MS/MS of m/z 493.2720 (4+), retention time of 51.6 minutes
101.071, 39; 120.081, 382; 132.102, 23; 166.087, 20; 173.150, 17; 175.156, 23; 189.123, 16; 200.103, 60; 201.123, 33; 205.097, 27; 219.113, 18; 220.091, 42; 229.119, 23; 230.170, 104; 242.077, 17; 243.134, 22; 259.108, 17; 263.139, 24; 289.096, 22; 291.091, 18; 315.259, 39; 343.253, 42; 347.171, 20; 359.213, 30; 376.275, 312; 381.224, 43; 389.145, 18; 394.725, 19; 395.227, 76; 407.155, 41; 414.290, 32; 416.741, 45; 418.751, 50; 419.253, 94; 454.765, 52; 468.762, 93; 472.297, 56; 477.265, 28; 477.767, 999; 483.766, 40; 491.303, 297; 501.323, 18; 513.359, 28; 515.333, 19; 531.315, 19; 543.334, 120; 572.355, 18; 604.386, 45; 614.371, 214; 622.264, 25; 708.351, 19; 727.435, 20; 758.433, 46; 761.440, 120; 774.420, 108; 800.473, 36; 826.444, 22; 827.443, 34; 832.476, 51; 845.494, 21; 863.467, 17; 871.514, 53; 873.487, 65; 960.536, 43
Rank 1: (tmt)-ELAAFAQFGSDLDK(tmt)
Probability: 99%
Chemical formula: C84[13C]8H142N18[15N]2O27
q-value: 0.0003
From protein: ATP synthase subunit alpha (atpA, A0A6P1ZNI9)
Position in protein: 391-404
Ions assigned:
101.071, 39 (imm(Q)); 120.081, 382 (imm(F)); 132.102, 23 (?); 166.087, 20 (?); 173.150, 17 (?); 175.156, 23 (?); 189.123, 16 (?); 200.103, 60 (?); 201.123, 33 (?); 205.097, 27 (?); 219.113, 18 (?); 220.091, 42 (?); 229.119, 23 (?); 230.170, 104 (intact tag); 242.077, 17 (?); 243.134, 22 (?); 259.108, 17 (?); 263.139, 24 (?); 289.096, 22 (?); 291.091, 18 (?); 315.259, 39 (?); 343.253, 42 (?); 347.171, 20 (internal FAQ); 359.213, 30 (b1); 376.275, 312 (y1); 381.224, 43 (?); 389.145, 18 (?); 394.725, 19 (y5-H2O 2+); 395.227, 76 (?); 407.155, 41 (internal FGSD); 414.290, 32 (?); 416.741, 45 (?); 418.751, 50 (?); 419.253, 94 (?); 454.765, 52 (?); 468.762, 93 (?); 472.297, 56 (b2); 477.265, 28 (?); 477.767, 999 (?); 483.766, 40 (?); 491.303, 297 (y2); 501.323, 18 (?); 513.359, 28 (?); 515.333, 19 (?); 531.315, 19 (?); 543.334, 120 (b3); 572.355, 18 (?); 604.386, 45 (y3); 614.371, 214 (b4); 622.264, 25 (?); 708.351, 19 (?); 727.435, 20 (?); 758.433, 46 (?); 761.440, 120 (b5); 774.420, 108 (?); 800.473, 36 (?); 826.444, 22 (?); 827.443, 34 (?); 832.476, 51 (b6); 845.494, 21 (?); 863.467, 17 (y6); 871.514, 53 (?); 873.487, 65 (?); 960.536, 43 (b7)

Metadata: Taxonomy: Oceanidesulfovibrio marinus. Sample details: run type: fraction series; strain: CS1; material: cells. enzyme=trypsin. MS instrument: Q Exactive Plus | fragmentation: HCD.